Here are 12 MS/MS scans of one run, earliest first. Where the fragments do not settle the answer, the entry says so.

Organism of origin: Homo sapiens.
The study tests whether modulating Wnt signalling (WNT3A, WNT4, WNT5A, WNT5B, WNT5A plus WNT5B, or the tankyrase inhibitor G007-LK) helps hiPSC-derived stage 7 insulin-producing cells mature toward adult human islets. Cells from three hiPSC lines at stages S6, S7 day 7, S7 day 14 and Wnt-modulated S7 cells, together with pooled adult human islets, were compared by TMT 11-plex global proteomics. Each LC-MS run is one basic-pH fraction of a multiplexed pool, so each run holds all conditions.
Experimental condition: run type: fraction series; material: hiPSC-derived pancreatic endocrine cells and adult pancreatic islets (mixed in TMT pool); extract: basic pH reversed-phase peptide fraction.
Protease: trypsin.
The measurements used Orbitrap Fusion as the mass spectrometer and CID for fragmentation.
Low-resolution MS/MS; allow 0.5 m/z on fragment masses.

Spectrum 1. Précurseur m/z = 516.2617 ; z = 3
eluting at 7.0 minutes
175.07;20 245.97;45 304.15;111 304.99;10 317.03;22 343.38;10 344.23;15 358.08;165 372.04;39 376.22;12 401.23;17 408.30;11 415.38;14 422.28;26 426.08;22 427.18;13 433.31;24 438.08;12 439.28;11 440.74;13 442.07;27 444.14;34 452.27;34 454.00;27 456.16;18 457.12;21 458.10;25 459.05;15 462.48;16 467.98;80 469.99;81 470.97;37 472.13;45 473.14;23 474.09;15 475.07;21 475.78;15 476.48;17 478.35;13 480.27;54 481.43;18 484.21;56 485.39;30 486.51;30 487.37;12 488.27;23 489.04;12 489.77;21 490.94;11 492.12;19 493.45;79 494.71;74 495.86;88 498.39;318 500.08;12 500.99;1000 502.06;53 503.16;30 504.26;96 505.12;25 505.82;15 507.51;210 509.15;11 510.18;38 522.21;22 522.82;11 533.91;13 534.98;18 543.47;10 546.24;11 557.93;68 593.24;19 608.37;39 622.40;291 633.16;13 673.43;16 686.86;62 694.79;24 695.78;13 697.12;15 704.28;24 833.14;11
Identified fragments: 304.15: y2 +ER | 433.31: y3 +E | 504.26: y4 +A | 704.28: y6 +AE | 422.28: b5++ | 557.93: b8++ +AEA | 622.40: b9++ +E | 686.86: b10++ +E | 358.08: b4++ or a1 | 505.12: y4 isotope
Peptide: [TMT6plex]-RAQEEAEAEER, probability 99%
Modifications: a TMT 6/10/11-plex tag on the N-terminus
Explained intensity: 21%

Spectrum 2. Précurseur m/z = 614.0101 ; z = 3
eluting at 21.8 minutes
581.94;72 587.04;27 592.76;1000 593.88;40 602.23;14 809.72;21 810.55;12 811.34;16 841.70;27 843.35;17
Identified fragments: 592.76: y8++
Peptide: [TMT6plex]-QQIGSSAM[Oxidation]PYK[TMT6plex]R, probability 60%; alternatively other, probability 40%

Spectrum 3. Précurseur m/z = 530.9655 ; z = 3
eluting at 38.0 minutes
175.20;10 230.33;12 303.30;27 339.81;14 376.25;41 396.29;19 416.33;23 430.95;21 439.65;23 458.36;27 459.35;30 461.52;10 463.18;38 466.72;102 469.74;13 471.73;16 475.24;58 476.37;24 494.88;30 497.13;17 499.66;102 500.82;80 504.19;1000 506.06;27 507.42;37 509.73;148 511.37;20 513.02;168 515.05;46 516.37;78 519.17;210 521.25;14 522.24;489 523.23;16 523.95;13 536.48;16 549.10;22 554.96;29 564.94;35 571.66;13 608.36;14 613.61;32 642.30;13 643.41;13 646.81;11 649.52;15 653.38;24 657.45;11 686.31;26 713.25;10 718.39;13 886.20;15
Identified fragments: 303.30: y2 +QR | 515.05: y9++ | 475.24: b7++ | 511.37: y4-H2O | 466.72: b7-H2O++ or b7-NH3++
Peptide: [TMT6plex]-HPVDISAIPEQR, probability 90%
Modifications: a TMT 6/10/11-plex tag on the N-terminus
Explained intensity: 8%

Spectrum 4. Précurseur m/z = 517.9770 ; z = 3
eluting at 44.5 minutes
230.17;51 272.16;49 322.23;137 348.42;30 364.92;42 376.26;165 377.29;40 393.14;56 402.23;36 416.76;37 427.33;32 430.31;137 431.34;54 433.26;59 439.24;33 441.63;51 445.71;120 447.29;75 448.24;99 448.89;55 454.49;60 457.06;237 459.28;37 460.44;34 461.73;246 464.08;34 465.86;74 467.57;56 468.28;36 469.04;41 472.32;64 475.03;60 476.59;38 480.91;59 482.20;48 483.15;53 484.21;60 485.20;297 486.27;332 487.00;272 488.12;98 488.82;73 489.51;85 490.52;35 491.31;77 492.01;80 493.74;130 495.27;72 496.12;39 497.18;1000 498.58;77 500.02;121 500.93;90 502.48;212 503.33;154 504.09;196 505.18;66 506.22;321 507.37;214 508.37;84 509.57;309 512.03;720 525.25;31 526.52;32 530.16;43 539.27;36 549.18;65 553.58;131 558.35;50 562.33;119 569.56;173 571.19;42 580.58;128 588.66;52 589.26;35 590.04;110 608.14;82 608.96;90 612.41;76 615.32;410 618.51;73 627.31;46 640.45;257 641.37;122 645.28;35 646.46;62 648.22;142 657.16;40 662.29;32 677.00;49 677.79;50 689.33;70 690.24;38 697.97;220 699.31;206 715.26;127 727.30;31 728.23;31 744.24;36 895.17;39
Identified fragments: 272.16: y2 +PR | 457.06: y8++ | 430.31: b2 +[TMT6plex]-SL | 640.45: b4 +PL | 506.22: b8++ | 497.18: b8-H2O++ | 512.03: precursor-H2O+++ | 431.34: b2 isotope
Peptide: [TMT6plex]-SLPLPSSVNRPR, probability 95%
Modifications: a TMT 6/10/11-plex tag on the N-terminus
Explained intensity: 25%

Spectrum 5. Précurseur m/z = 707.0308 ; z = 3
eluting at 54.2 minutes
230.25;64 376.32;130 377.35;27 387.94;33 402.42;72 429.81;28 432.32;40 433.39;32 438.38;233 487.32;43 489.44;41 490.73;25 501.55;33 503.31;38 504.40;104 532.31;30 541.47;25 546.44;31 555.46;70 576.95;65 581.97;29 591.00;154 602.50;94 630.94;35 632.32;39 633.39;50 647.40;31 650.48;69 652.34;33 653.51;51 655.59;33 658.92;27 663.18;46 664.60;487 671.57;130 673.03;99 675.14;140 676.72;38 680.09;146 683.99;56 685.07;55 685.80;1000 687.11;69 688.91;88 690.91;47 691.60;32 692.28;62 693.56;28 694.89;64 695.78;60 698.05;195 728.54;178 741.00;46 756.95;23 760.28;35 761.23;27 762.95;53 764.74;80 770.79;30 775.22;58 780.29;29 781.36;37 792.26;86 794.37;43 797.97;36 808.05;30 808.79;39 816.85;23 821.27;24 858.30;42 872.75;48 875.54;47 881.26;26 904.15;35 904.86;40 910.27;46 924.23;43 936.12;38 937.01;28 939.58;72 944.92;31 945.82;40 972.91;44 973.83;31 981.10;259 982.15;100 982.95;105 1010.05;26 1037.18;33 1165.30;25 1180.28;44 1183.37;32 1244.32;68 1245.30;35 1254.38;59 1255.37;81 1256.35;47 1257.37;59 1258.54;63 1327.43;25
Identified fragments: 376.32: y1 +K[TMT6plex] | 504.40: y2 +Q | 939.58: y5 +FQC[Carbamidomethyl] | 875.54: b5 | 438.38: b5++ | 591.00: b8++ +FSA | 664.60: b9++ +F | 487.32: y2-NH3 | 647.40: y3-NH3 | 671.57: y9-H2O++ | 532.31: b2-NH3 | 728.54: b10++ or y10-H2O++ | 377.35: y1 isotope
Peptide: [TMT6plex]-YRPNDFSAFQC[Carbamidomethyl]QK[TMT6plex], probability 99%
Modifications: a TMT 6/10/11-plex tag on the N-terminus, carbamidomethylation on C11 and a TMT 6/10/11-plex tag on K13
Explained intensity: 23%

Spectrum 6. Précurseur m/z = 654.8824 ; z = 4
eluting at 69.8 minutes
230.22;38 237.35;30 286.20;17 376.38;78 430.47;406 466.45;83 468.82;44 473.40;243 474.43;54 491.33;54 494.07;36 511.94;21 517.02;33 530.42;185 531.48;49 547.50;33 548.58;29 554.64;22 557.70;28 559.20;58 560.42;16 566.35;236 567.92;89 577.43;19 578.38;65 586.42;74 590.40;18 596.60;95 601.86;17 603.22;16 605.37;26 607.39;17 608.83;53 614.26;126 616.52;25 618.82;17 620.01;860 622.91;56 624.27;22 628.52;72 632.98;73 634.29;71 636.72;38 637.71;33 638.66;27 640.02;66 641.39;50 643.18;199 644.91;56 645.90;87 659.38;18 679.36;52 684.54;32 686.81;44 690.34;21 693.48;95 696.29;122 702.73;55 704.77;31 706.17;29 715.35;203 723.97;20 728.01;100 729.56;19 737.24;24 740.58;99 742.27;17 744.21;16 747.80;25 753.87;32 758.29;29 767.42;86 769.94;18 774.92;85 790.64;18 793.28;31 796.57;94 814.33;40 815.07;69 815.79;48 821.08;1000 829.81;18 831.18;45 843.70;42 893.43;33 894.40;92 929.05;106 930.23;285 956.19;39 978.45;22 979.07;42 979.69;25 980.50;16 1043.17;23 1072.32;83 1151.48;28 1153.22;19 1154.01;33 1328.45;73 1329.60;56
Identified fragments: 376.38: y1 +K[TMT6plex] | 466.45: y4++ +PTK[TMT6plex] | 831.18: y8++ | 956.19: y10++ +SY | 430.47: b2 +[TMT6plex]-SL | 559.20: b3 +E | 793.28: b5 +FS | 767.42: y7++ or y13+++
Peptide: [TMT6plex]-SLEFSYQEDK[TMT6plex]PTK[TMT6plex]K[TMT6plex], probability 90%
Modifications: a TMT 6/10/11-plex tag on the N-terminus, a TMT 6/10/11-plex tag on K10, a TMT 6/10/11-plex tag on K13 and a TMT 6/10/11-plex tag on K14
Explained intensity: 11%

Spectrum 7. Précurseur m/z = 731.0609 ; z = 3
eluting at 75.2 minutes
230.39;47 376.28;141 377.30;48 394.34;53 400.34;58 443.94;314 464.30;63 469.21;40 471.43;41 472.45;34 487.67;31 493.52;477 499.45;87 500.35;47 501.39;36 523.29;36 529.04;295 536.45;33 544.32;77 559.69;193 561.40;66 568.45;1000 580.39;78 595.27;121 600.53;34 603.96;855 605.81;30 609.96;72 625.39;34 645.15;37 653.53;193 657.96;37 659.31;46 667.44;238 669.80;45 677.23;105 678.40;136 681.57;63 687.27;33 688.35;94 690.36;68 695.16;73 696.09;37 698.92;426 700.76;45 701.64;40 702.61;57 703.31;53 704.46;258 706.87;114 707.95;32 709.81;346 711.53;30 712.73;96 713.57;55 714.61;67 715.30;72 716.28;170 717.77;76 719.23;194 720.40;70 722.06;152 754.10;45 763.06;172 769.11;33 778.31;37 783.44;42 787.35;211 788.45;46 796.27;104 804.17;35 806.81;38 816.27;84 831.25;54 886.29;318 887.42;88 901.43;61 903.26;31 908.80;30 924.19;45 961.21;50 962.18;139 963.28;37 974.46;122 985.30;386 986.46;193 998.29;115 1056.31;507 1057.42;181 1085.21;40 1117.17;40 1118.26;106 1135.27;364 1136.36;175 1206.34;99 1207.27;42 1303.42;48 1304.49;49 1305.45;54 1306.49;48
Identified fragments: 376.28: y1 +K[TMT6plex] | 523.29: y2 +M[Oxidation] | 667.44: y4 +SG | 796.27: y5 +E | 924.19: y6 +Q | 1135.27: y8 +PN | 1206.34: y9 +A | 603.96: y9++ | 1305.45: y10 +V | 653.53: y10++ | 688.35: b4 | 787.35: b5 +V | 886.29: b6 +V | 985.30: b7 +V | 1056.31: b8 +A | 529.04: b8++ | 763.06: b12++ | 778.31: y5-H2O | 568.45: y8++ or b9-H2O++ | 377.30: y1 isotope | 788.45: b5 isotope | 887.42: b6 isotope | 986.46: b7 isotope | 1057.42: b8 isotope | 1136.36: y8 isotope | 1207.27: y9 isotope | 1306.49: y10 isotope
Peptide: [TMT6plex]-LSEEVVVAPNQESGM[Oxidation]K[TMT6plex], probability 99%
Modifications: a TMT 6/10/11-plex tag on the N-terminus, oxidation on M15 and a TMT 6/10/11-plex tag on K16
Explained intensity: 49%

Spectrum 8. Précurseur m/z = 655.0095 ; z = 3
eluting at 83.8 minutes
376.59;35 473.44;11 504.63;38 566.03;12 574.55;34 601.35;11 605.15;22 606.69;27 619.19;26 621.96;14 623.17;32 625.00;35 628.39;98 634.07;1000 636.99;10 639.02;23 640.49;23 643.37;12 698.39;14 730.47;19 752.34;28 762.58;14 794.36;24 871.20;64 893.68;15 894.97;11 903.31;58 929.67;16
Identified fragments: 376.59: y1 +K[TMT6plex] | 504.63: y2 +Q | 606.69: b7++
Peptide: [TMT6plex]-M[Oxidation]REWFSETFQK[TMT6plex], probability 85%; alternatively other, probability 15%
Modifications: a TMT 6/10/11-plex tag on the N-terminus, oxidation on M1 and a TMT 6/10/11-plex tag on K11
Explained intensity: 6%

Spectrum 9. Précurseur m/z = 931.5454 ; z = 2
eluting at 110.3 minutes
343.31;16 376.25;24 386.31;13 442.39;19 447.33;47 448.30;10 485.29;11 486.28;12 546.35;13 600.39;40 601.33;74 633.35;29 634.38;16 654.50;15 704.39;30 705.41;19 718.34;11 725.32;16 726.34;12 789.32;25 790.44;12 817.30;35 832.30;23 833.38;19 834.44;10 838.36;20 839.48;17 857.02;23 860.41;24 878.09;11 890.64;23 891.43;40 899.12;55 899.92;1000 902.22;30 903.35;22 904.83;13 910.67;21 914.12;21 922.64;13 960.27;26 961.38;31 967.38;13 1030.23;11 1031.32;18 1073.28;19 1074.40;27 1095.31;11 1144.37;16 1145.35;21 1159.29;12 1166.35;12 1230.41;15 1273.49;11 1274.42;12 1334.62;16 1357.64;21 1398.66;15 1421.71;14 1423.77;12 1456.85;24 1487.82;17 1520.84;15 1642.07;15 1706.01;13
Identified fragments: 376.25: y1 +K[TMT6plex] | 447.33: y2 +A | 633.35: y4 +SV | 704.39: y5 +A | 832.30: y6 +Q | 789.32: b5 | 902.22: b6 +I | 448.30: y2 isotope | 634.38: y4 isotope | 790.44: b5 isotope | 903.35: b6 isotope
Peptide: [TMT6plex]-IVM[Oxidation]EAIQQASVAK[TMT6plex], probability 90%
Modifications: a TMT 6/10/11-plex tag on the N-terminus, oxidation on M3 and a TMT 6/10/11-plex tag on K13
Explained intensity: 12%

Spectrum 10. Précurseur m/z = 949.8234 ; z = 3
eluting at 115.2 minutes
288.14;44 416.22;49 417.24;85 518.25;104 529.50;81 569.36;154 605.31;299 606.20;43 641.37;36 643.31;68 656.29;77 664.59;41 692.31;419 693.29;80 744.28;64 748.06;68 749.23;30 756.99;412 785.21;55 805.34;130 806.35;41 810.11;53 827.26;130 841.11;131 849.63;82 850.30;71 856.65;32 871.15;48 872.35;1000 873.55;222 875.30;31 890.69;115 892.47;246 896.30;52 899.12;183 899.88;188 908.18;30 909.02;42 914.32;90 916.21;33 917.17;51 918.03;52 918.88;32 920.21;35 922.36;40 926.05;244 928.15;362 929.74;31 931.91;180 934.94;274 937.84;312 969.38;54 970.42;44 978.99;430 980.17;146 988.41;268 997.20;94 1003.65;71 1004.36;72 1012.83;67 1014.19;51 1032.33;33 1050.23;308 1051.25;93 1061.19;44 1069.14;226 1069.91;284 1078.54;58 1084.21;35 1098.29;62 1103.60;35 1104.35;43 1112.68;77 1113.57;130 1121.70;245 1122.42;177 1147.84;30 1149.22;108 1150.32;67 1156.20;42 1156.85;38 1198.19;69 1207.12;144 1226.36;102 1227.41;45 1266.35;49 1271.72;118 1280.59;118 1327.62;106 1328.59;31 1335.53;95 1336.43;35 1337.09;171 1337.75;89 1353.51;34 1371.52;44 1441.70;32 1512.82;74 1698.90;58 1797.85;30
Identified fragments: 288.14: y2 +IR | 417.24: y3 +E | 518.25: y4 +T | 605.31: y5 +S | 692.31: y6 +S | 805.34: y7 +L | 892.47: y8 +S | 1335.53: y13 | 988.41: y19++ | 416.22: b2 +[TMT6plex]-SV | 643.31: b4 +LN | 744.28: b5 +T | 872.35: b6 +Q | 1327.62: b10 | 1441.70: b11 +N | 1512.82: b12 +A | 756.99: b12++ | 1698.90: b14 +GE | 1797.85: b15 +V | 899.88: b15++ | 934.94: b16++ +A | 978.99: b17++ +S | 1078.54: b19++ +SL | 1122.42: b20++ +S | 1280.59: b23++ +STE | 1337.09: b24++ +I | 841.11: b14-H2O++ | 890.69: b15-H2O++ | 926.05: b16-H2O++ | 1207.12: b22-H2O++ | 1271.72: b23-H2O++ | 606.20: y5 isotope | 693.29: y6 isotope | 806.35: y7 isotope | 873.55: b6 isotope | 1328.59: b10 isotope | 1336.43: y13 isotope
Peptide: [TMT6plex]-SVLNTQPEQTNAGEVASSLSSTEIR, probability 99%
Modifications: a TMT 6/10/11-plex tag on the N-terminus
Explained intensity: 53%

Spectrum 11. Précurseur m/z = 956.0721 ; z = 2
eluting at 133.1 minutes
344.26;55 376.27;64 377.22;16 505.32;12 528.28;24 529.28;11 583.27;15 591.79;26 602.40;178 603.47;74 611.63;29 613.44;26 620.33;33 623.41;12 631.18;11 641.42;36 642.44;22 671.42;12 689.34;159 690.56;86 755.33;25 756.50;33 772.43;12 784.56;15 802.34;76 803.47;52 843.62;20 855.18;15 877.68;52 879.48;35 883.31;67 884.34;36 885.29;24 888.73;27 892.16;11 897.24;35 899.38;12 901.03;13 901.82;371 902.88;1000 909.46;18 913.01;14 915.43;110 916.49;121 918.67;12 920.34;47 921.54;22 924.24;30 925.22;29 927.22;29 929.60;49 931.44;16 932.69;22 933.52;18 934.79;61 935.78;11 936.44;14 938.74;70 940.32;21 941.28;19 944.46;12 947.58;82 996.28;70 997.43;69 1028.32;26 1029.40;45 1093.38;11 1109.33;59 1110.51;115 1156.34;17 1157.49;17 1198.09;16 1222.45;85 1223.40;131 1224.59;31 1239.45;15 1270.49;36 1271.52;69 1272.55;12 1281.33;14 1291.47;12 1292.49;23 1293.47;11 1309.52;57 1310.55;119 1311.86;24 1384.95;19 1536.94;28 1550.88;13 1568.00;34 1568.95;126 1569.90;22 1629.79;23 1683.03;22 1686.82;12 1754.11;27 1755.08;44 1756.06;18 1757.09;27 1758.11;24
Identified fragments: 376.27: y1 +K[TMT6plex] | 602.40: y3 +PE | 689.34: y4 +S | 802.34: y5 +L | 915.43: y6 +L | 1270.49: y9 +NQI | 344.26: b1 +[TMT6plex]-N | 528.28: b3 +PS | 641.42: b4 +I | 755.33: b5 +N | 883.31: b6 +Q | 996.28: b7 +I | 1109.33: b8 +L | 1222.45: b9 +L | 1309.52: b10 +S | 1292.49: b10-NH3 | 377.22: y1 isotope | 603.47: y3 isotope | 884.34: b6 isotope | 1293.47: b10-NH3 isotope
Peptide: [TMT6plex]-NPSINQILLSPEK[TMT6plex], probability 99%
Modifications: a TMT 6/10/11-plex tag on the N-terminus and a TMT 6/10/11-plex tag on K13
Explained intensity: 24%

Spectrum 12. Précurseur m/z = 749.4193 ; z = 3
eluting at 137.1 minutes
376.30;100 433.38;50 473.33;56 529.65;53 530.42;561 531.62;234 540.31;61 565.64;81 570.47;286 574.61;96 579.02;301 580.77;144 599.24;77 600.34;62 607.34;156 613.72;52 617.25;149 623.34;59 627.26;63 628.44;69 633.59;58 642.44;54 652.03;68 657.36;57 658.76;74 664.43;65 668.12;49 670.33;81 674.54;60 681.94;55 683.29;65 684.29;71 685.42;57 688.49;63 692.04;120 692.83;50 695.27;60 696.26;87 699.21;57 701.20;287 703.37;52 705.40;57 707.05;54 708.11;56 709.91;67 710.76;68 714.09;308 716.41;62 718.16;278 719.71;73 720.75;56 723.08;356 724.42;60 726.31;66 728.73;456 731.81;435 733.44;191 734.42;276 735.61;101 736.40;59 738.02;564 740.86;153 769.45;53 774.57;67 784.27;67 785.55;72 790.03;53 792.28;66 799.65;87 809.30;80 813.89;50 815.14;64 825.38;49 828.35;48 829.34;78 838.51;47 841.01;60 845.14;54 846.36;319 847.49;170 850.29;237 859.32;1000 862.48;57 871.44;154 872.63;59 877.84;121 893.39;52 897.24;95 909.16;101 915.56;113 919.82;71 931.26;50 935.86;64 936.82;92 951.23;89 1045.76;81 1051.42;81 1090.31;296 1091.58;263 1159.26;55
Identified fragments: 376.30: y1 +K[TMT6plex] | 433.38: y2 +G | 617.25: y4 +SP | 579.02: y10++ | 701.20: y12++ +PF | 733.44: b5 | 846.36: b6 +L | 723.08: b12++ | 859.32: b15++ +ANS | 692.04: y12-H2O++ | 714.09: b12-H2O++ | 530.42: y3 or y9++ | 847.49: b6 isotope
Peptide: [TMT6plex]-STLTTLPFPGAEANSPGK[TMT6plex], probability 99%
Modifications: a TMT 6/10/11-plex tag on the N-terminus and a TMT 6/10/11-plex tag on K18
Explained intensity: 31%